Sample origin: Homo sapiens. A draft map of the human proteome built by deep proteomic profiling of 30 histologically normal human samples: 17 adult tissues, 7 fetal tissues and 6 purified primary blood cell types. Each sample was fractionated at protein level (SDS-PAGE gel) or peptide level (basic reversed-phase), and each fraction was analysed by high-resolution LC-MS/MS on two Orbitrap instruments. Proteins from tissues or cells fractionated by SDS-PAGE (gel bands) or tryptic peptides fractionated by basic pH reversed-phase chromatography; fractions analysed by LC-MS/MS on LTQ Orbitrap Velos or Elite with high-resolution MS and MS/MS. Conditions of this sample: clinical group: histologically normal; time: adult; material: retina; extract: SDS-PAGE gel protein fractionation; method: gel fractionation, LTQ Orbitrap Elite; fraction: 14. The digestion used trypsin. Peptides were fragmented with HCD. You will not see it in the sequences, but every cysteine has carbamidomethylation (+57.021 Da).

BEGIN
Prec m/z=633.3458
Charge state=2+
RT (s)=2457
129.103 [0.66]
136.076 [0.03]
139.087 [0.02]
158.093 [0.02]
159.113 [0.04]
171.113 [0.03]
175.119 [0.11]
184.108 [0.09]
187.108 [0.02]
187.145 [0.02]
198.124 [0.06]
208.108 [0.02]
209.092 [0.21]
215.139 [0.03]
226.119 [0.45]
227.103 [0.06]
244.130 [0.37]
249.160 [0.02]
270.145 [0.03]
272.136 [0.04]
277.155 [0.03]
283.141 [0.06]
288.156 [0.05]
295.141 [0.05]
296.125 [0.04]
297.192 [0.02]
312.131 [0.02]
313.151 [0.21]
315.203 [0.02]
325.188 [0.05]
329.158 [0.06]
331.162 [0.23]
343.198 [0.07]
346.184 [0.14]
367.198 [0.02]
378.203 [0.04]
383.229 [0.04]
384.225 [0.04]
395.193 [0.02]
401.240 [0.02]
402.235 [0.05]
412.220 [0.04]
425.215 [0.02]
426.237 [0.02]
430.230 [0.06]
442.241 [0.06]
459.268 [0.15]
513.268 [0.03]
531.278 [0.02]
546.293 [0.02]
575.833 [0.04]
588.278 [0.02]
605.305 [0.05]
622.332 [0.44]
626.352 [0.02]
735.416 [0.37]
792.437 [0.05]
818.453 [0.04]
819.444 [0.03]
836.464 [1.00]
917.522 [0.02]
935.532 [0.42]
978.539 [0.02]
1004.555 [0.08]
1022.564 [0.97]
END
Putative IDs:
- DKSVTIYLGNR: near certain
Molecular formula: C55H92N16O18 | Error: -0.4 ppm | Bond coverage: 9 of 10 | Source protein: S-arrestin (SAG, P10523) | Neutral mass: 1264.677 Da
Peak assignments: 136.076 = immonium Y, 158.093 = y_1-NH3, 159.113 = int SV-CO, 171.113 = int LG, 175.119 = y_1, 187.108 = int SV, 187.145 = int TI-CO, 215.139 = int TI, 226.119 = b_2-H2O, 227.103 = b_2-NH3, 244.130 = b_2, 249.160 = int IY-CO, 270.145 = int SVT-H2O, 272.136 = y_2-NH3, 277.155 = int IY, 288.156 = int SVT, 297.192 = int KSV-H2O, 313.151 = b_3-H2O, 315.203 = int KSV, 329.158 = y_3-NH3, 331.162 = b_3, 346.184 = y_3, 378.203 = int TIY, 401.240 = int SVTI, 402.235 = a_4, 412.220 = b_4-H2O, 430.230 = b_4, 442.241 = y_4-NH3, 459.268 = y_4, 513.268 = b_5-H2O, 531.278 = b_5, 546.293 = b_10(2+), 575.833 = y_10(2+), 605.305 = y_5-NH3, 622.332 = y_5, 626.352 = b_6-H2O, 735.416 = y_6, 818.453 = y_7-H2O, 819.444 = y_7-NH3, 836.464 = y_7, 917.522 = y_8-H2O, 935.532 = y_8, 1004.555 = y_9-H2O, 1022.564 = y_9